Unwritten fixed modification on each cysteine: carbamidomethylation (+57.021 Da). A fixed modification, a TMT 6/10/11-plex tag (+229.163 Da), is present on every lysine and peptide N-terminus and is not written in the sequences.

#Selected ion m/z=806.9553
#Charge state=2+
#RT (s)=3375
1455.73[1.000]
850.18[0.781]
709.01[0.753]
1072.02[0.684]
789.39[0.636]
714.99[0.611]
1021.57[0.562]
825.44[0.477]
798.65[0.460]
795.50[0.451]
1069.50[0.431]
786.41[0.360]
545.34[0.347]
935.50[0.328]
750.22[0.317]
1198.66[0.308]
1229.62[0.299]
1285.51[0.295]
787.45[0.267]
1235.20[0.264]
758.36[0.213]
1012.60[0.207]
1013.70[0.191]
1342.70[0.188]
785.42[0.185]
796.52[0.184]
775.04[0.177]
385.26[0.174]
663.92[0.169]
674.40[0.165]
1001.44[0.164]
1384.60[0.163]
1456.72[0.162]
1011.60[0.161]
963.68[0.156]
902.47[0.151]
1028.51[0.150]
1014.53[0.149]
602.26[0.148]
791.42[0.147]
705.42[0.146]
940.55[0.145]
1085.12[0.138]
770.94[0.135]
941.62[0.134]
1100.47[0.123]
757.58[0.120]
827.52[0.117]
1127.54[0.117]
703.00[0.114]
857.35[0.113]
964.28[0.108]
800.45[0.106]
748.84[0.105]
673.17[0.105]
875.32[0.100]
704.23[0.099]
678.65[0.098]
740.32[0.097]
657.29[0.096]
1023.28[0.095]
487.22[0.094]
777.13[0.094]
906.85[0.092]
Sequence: WGEALIQVSQPR
Certainty: uncertain
Explained peaks: 786.41 is b5, 758.36 is a5, 1011.60 is y9, 602.26 is b3, 940.55 is y8, 827.52 is y7, 673.17 is b4, 487.22 is y4

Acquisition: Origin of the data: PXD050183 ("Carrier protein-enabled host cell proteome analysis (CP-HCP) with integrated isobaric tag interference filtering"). Taxonomy: Escherichia coli. The sample: strain: DH5-alpha; material: cell lysate digest; medium: LB broth. Cleavage enzyme: trypsin. Spectra from Orbitrap Fusion, fragmentation method CID. Fragments were measured at unit resolution, so match them within 0.5 m/z.